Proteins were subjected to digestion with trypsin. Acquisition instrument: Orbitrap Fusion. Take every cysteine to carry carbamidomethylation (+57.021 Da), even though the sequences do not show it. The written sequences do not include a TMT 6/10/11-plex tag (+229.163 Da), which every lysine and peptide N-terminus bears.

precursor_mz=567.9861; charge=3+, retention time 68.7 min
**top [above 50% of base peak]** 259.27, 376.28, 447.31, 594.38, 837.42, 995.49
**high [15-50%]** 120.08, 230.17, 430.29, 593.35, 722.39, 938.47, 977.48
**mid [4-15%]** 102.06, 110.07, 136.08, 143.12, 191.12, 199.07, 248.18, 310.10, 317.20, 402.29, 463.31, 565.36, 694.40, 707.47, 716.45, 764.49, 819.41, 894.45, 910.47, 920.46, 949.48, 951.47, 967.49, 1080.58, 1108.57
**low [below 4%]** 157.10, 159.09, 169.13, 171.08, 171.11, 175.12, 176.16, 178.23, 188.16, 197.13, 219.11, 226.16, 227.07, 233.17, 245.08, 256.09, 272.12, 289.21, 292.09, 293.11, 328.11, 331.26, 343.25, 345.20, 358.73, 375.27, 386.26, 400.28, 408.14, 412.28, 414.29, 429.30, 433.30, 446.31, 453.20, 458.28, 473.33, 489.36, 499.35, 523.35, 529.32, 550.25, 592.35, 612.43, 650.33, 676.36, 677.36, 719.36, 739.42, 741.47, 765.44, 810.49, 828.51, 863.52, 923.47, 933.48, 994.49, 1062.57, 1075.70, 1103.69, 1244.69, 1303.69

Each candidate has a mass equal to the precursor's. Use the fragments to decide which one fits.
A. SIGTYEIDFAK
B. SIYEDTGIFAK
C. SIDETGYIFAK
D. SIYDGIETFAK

B

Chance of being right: 99%
Ion assignments: 102.06 [imm(E)], 120.08 [imm(F)], 136.08 [imm(Y)], 143.12 [internal GI-CO], 171.11 [internal GI], 191.12 [internal FA-CO], 219.11 [internal FA], 227.07 [internal ED-H2O], 230.17 [intact tag], 245.08 [internal ED], 289.21 [a(1)], 293.11 [internal YE], 317.20 [b(1)], 376.28 [y(1)], 402.29 [a(2)], 408.14 [internal YED], 412.28 [b(2)-H2O], 429.30 [y(2)-H2O], 430.29 [b(2)], 447.31 [y(2)], 565.36 [a(3)], 593.35 [b(3)], 594.38 [y(3)], 694.40 [a(4)], 707.47 [y(4)], 722.39 [b(4)], 764.49 [y(5)], 819.41 [b(5)-H2O], 837.42 [b(5)], 910.47 [a(6)], 920.46 [b(6)-H2O], 938.47 [b(6)], 967.49 [a(7)], 977.48 [b(7)-H2O], 995.49 [b(7)], 1080.58 [a(8)], 1108.57 [b(8)]